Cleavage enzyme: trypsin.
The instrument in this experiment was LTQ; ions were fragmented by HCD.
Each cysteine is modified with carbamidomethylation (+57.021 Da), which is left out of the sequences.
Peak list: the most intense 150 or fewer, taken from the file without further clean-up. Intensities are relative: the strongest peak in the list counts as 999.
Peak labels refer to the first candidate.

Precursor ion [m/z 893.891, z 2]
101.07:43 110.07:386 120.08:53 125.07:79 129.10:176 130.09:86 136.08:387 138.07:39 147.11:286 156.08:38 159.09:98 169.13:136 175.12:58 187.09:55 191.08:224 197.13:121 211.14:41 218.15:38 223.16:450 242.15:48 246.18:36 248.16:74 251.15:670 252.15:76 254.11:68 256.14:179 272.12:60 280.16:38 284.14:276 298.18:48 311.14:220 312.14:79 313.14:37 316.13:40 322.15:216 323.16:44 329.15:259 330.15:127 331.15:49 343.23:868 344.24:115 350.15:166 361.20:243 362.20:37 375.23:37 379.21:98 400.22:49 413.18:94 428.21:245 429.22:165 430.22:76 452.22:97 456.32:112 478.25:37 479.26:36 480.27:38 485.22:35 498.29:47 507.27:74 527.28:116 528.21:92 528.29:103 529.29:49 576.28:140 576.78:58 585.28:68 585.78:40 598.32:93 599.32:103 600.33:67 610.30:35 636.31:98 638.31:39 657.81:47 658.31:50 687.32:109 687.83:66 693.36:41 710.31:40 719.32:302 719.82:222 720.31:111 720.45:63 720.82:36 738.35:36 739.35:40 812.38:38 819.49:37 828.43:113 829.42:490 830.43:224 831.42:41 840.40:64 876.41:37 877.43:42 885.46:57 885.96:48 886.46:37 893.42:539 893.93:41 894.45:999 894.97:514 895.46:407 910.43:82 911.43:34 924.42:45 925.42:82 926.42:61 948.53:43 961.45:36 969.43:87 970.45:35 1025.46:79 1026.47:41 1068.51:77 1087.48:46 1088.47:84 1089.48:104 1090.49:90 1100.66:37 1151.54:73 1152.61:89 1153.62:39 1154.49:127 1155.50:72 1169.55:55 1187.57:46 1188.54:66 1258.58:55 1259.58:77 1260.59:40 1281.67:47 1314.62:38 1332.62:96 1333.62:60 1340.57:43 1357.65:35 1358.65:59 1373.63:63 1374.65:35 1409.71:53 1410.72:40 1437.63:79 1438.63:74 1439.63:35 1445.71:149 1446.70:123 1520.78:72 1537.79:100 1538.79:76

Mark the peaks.
136.08 imm. Y; 719.32 y13 2+; 147.11 y1; 719.82 y13 2+ iso1; 322.15 a2; 129.10 y1-H2O; 350.15 b2; 1154.49 y11; 687.32 y13-CH4SO 2+; 159.09 imm. W; 452.22 y4; 1090.49 y11-CH4SO; 130.09 y1-NH3; 910.43 y9; 1437.63 y13; 1025.46 y10; 1438.63 y13 iso1; 687.83 y13-CH4SO 2+ iso1; 1373.63 y13-CH4SO; 323.16 a2 iso1; 1340.57 y12; 1026.47 y10 iso1; 710.31 y13-H2O 2+; 638.31 y6; 218.15 y2; 961.45 y10-CH4SO; 1439.63 y13 iso2; 911.43 y9 iso1

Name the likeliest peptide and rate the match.
YWPWEDGTNSVSM(ox)AK (almost certain)
Likely co-fragmented peptide: HLQQEGFEVTYLPVK, charge 2, m/z 894.47; its peaks: 246.18 y2; 251.15 b2; 343.23 y3; 379.21 b3; 456.32 y4; 507.27 b4; 636.31 b5; 819.49 y7; 840.40 b7; 1068.51 b9; 1169.55 b10; 1281.67 y11; 1332.62 b11; 1445.71 b12; 1537.79 y13